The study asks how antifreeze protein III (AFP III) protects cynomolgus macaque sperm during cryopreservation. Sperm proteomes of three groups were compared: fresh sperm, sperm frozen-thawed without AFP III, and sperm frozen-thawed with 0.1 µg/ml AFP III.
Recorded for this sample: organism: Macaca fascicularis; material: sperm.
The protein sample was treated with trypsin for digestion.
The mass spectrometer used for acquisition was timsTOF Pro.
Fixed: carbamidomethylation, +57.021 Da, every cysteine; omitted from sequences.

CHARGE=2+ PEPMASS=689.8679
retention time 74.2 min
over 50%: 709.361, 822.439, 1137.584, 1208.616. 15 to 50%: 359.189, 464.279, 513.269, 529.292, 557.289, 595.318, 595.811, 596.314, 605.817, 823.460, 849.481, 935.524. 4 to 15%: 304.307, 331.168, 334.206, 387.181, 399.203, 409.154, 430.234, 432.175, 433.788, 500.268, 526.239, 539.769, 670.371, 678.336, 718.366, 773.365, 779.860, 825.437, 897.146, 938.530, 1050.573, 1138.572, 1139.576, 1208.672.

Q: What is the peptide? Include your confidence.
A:
  AVASDILNMVFAK 99%

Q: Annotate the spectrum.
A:
387.181	ASDI internal
464.279	y4+
529.292	a6+
557.289	b6+
595.318	y5+
595.811	y11-H2O++
670.371	b7+
709.361	y6+
822.439	y7+
935.524	y8+
1137.584	y10+
1208.616	y11+

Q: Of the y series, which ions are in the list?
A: y4, y5, y6, y7, y8, y10 and y11.